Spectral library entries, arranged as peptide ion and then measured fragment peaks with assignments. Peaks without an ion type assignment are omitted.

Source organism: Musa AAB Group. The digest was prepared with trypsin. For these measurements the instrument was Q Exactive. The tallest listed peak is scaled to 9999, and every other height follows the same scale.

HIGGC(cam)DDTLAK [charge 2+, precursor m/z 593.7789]
1049.490|1650 (y10)
1040.442|566 (b10)
969.404|537 (b9)
951.402|199 (b9-H2O)
941.416|150 (a9)
936.408|5761 (y9)
879.382|341 (y8)
856.317|1105 (b8)
838.313|502 (b8-H2O)
822.356|128 (y7)
755.275|765 (b7)
640.247|288 (b6)
584.774|300 (precursor-H2O(2+))
547.307|556 (y5)
476.203|170 (b9-H2O(2+))
432.281|1250 (y4)
428.666|374 (b8(2+))
419.659|204 (b8-H2O(2+))
390.107|148 (internal-GGC(cam)D)
331.233|507 (y3)
308.171|199 (b3)
290.161|287 (b3-H2O)
251.150|6782 (b2)
223.155|9999 (a2)
200.139|356 (y2-H2O)
171.113|294 (internal-IG)
147.112|2215 (y1)
133.043|495 (Imm-C(cam))
130.086|1048 (y1-NH3)
129.102|1855 (y1-H2O)
110.071|7690 (Imm-H)
86.096|2242 (Imm-L/I)
84.079|1078 (Imm-K-NH3)
Reliability: 99%

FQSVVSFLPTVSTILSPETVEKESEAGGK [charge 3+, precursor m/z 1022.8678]
2159.085|1379 (y21)
1861.933|3020 (y18)
1560.782|5883 (y15)
1447.697|6908 (y14)
1360.663|5810 (y13)
1303.174|1435 (y25(2+))
1263.596|596 (y12)
1253.650|2442 (y24(2+))
1244.624|782 (y24-H2O(2+))
1136.581|1755 (y22(2+))
1080.052|6801 (y21(2+))
1071.543|704 (y21-NH3(2+))
1016.504|597 (y10-NH3)
934.460|835 (y9)
891.463|553 (b8-NH3)
805.404|612 (y8)
599.337|781 (internal-PTVSTI)
561.311|679 (b5)
548.267|539 (y6)
543.292|802 (b5-H2O)
462.237|1842 (b4)
444.223|5410 (b4-H2O)
434.241|577 (a4)
414.238|499 (internal-QSVV)
385.206|532 (internal-PTVS)
363.166|3952 (b3)
345.156|6562 (b3-H2O)
332.192|850 (y4)
298.176|481 (internal-PTV)
280.165|655 (internal-PTV-H2O)
276.134|9999 (b2)
261.156|1676 (y3)
259.107|2252 (b2-NH3)
235.107|1484 (internal-SF)
229.117|502 (internal-VE)
211.144|738 (internal-LP)
Reliability: 99%

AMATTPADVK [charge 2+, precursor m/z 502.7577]
802.428|3972 (y8)
784.418|554 (y8-H2O)
731.391|2108 (y7)
630.343|1316 (y6)
612.333|205 (y6-H2O)
529.296|3442 (y5)
511.285|168 (y5-H2O)
493.747|142 (precursor-H2O(2+))
458.236|343 (y9-H2O(2+))
432.245|114 (y4)
392.712|369 (y8-H2O(2+))
385.168|271 (internal-TPAD)
383.192|524 (internal-PADV)
375.165|179 (b4)
315.676|127 (y6(2+))
306.671|283 (y6-H2O(2+))
304.132|118 (internal-MAT)
286.121|144 (internal-MAT-H2O)
284.123|1258 (internal-PAD)
274.121|826 (b3)
265.152|211 (y5(2+))
246.180|1946 (y2)
203.084|6445 (b2)
175.089|9999 (a2)
173.092|496 (internal-AT)
169.097|205 (internal-PA)
147.112|984 (y1)
145.097|327 (internal-AT-CO)
129.102|778 (y1-H2O)
104.053|834 (Imm-M)
88.040|154 (Imm-D)
74.061|265 (Imm-T)
72.081|867 (Imm-V)
70.066|249 (Imm-P)
Reliability: 99%

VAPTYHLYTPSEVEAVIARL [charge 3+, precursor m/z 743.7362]
1359.655|1692 (b12)
1086.604|1982 (y10)
1046.527|2961 (b9)
999.580|1238 (y9)
945.482|1698 (b8)
870.545|2978 (y8)
782.412|693 (b7)
771.472|9999 (y7)
680.331|714 (b12(2+))
669.331|738 (b6)
642.429|7216 (y6)
612.315|2087 (internal-PTYHL)
592.338|1745 (y11(2+))
571.392|6357 (y5)
499.232|1315 (internal-PTYH)
472.323|6020 (y4)
413.202|666 (internal-PSEV)
399.225|2051 (internal-VEAV)
359.240|3466 (y3)
314.135|1576 (internal-PSE)
300.155|632 (internal-VEA)
171.112|2099 (b2)
Reliability: 99%

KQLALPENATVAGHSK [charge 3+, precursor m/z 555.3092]
1110.545|1157 (y11)
1048.581|1284 (b10-H2O)
965.535|1590 (b9)
894.501|1720 (b8)
884.459|1802 (y9)
866.449|583 (y9-H2O)
780.464|3356 (b7)
770.418|2834 (y8)
699.383|8267 (y7)
681.367|1188 (y7-H2O)
598.330|6913 (y6)
537.341|1287 (b5-NH3)
499.261|9999 (y5)
483.273|1045 (b9(2+))
428.225|2871 (y4)
412.184|1206 (internal-PENA)
371.204|1072 (y3)
370.244|1428 (b3)
266.124|519 (internal-AGH)
257.160|638 (b2)
240.133|1677 (b2-NH3)
234.145|1646 (y2)
147.111|2769 (y1)
129.100|7298 (y1-H2O)
120.080|1095 (b2-H2O(2+))
Reliability: 99%

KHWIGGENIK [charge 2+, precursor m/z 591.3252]
916.484|7345 (y8)
730.402|1886 (y7)
617.320|1645 (y6)
527.277|7322 (y9(2+))
266.161|4098 (b2)
147.113|3450 (y1)
130.086|2106 (y1-NH3)
129.102|9999 (y1-H2O)
110.071|4652 (Imm-H)
86.097|5663 (Imm-L/I)
Reliability: 99%